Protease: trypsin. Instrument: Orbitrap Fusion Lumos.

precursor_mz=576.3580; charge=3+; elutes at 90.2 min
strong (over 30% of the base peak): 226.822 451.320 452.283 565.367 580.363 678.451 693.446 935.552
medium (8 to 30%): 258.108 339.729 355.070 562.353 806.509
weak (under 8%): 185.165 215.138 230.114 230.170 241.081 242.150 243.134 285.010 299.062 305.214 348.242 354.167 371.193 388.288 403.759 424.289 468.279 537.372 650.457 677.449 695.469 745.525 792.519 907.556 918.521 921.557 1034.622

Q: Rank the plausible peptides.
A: (tmtpro)-FLLQEVLEK(tmtpro) - 0.99

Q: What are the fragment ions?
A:
y(1) +K(tmtpro) 451.320
y(2) +E 580.363
y(3) +L 693.446
y(4) +V 792.519
y(5) +E 921.557
b(1) +(tmtpro)-F 452.283
b(2) +L 565.367
b(3) +L 678.451
b(4) +Q 806.509
b(5) +E 935.552
b(6) +V 1034.622
y(2)-H2O 562.353
b(5)-NH3 918.521
a(1) 424.289
a(2) 537.372
a(3) 650.457
a(5) 907.556
internal LE-CO 215.138
internal QE-CO 230.114
internal LQ 242.150
internal LE 243.134
internal QE 258.108
internal LQE 371.193
tag ion 305.214